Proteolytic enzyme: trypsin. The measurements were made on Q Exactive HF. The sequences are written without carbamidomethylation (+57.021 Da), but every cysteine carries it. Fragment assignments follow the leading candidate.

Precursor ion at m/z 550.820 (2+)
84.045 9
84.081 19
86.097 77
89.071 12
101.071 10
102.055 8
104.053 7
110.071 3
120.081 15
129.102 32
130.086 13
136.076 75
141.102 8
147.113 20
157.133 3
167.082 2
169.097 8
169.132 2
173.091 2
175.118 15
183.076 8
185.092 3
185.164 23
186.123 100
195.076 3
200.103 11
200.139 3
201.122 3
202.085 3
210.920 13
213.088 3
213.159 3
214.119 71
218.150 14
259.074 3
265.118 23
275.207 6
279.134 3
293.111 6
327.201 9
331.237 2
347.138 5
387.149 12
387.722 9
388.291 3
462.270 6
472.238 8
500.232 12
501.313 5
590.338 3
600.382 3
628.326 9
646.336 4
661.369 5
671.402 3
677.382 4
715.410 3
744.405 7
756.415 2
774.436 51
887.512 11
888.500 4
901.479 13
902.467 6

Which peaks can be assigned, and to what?
147.11 (y1), 275.21 (y2), 388.29 (y3), 677.38 (y6), 774.44 (y7), 387.72 (y7(2+)), 887.51 (y8), 214.12 (b2), 327.20 (b3), 129.10 (y1-H2O), 130.09 (y1-NH3), 756.42 (y7-H2O), 186.12 (a2), 167.08 (int. PS-H2O), 185.09 (int. PS), 185.16 (int. VI-CO), 213.16 (int. VI), 387.15 (int. PSSD), 500.23 (int. PSSDL), 628.33 (int. PSSDLK), 84.08 (imm. K-NH3), 86.10 (imm. L/I), 888.50 (y8+i)

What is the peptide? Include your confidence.
1. NVIPSSDLKK - 99%

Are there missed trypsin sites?
The chain stayed uncut after K9, which makes 1.

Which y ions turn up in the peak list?
y1, y2, y3, y6, y7 and y8.

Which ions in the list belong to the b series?
b2 and b3.

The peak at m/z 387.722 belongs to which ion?
Assignment for m/z 387.722: y7(2+), i.e. the last 7 residues (PSSDLKK), charge 2+.